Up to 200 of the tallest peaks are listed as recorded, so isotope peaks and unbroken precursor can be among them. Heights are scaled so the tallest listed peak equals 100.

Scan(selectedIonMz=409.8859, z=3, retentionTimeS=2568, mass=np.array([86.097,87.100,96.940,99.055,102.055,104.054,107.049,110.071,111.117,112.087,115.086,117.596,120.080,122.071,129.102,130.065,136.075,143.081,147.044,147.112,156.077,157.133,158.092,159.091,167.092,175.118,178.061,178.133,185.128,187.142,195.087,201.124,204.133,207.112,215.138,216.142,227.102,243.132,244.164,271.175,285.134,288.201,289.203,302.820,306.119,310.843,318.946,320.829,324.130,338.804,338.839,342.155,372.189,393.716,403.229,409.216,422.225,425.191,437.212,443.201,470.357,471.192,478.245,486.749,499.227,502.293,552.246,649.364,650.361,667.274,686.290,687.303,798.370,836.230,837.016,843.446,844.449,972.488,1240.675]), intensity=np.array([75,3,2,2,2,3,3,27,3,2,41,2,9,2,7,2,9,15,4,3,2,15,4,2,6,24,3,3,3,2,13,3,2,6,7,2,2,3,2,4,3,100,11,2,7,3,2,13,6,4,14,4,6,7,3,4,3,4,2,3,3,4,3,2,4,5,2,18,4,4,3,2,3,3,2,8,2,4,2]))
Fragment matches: 86.097 Imm-L/I, 87.100 Imm-L/I 13C, 102.055 Imm-E, 110.071 Imm-H, 112.087 Imm-R-17, 115.086 a2, 120.080 Imm-F, 143.081 b2, 157.133 int AI-28, 158.092 y1-17, 167.092 int GH-28, 175.118 y1, 185.128 int AI, 195.087 int GH, 215.138 int IE-28, 216.142 int IE-28 13C, 243.132 int IE, 271.175 y2-17, 285.134 int HF, 288.201 y2, 289.203 y2 13C, 306.119 int EGH-18, 324.130 int EGH, 342.155 int GHF, 393.716 y6^2+, 403.229 y3, 422.225 y7^2+, 437.212 int IEGH, 486.749 y8^2+, 499.227 int HFVD, 502.293 y4, 649.364 y5, 843.446 y7, 844.449 y7 13C, 972.488 y8
Rank 1: AAIEGHFVDIR
Estimated probability: 99%
Modified residues: none | Formula: C55H86N16O16 | Calculated monoisotopic mass: 1226.6408 Da | Mass error: -4.0 ppm | Matched intensity: 74% | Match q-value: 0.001 | Source protein: 3-isopropylmalate dehydratase large subunit (leuC, A0A0K2GK01) | Protein positions: 454-464 | Protein's organism: Nitrospira moscoviensis | Precursor neutral mass: 1226.636 Da | Order taken from the database: none

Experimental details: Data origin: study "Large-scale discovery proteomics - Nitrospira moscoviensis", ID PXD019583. Source organism: Nitrospira moscoviensis. Sample details: run type: fraction series; strain: M-1; genome: NZ_CP011801.1; material: cells; medium: NOB mineral salts medium with nitrite; setting: membrane bioreactor, steady state; extract: soluble protein fraction, high pH reversed-phase fractionated; fraction: high pH fraction 4. Proteolytic enzyme: trypsin. Instrument used: Q Exactive.